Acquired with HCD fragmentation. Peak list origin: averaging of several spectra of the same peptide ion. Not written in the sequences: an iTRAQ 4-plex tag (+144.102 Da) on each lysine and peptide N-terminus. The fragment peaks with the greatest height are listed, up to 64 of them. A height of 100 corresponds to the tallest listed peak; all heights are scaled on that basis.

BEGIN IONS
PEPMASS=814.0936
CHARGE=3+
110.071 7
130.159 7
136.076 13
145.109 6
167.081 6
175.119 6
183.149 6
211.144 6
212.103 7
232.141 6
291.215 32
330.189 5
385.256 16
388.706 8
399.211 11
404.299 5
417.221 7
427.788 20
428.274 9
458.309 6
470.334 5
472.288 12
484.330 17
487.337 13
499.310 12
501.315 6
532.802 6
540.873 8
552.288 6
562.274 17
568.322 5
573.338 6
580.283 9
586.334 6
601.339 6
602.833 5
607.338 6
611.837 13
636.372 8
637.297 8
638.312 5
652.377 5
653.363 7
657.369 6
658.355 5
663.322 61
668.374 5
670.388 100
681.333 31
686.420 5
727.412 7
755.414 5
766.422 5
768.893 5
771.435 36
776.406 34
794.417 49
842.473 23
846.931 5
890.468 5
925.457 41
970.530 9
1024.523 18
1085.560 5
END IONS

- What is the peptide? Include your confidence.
  GAGSYTIMVLFADQATPTSPIR
Reliability: firm, 99%

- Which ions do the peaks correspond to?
  136.076 = Y immonium; 145.109 = tag ion; 175.119 = y1; 183.149 = internal-PI-CO; 211.144 = internal-PI; 330.189 = b3; 385.256 = y3; 399.211 = b4-H2O; 417.221 = b4; 472.288 = y4; 552.288 = a5; 562.274 = b5-H2O; 573.338 = y5; 580.283 = b5; 652.377 = y6-H2O; 653.363 = y6-NH3; 663.322 = b6-H2O; 670.388 = y6; 681.333 = b6; 766.422 = a7; 771.435 = y7; 776.406 = b7-H2O; 794.417 = b7; 842.473 = y8; 925.457 = b8; 970.530 = y9; 1024.523 = b9; 1085.560 = y10

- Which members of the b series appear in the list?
  b3, b4, b5, b6, b7, b8 and b9.

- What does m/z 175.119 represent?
  It is y1 at m/z 175.119: the last residue (R), charge 1+.

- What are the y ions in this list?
  y1, y3, y4, y5, y6, y7, y8, y9 and y10.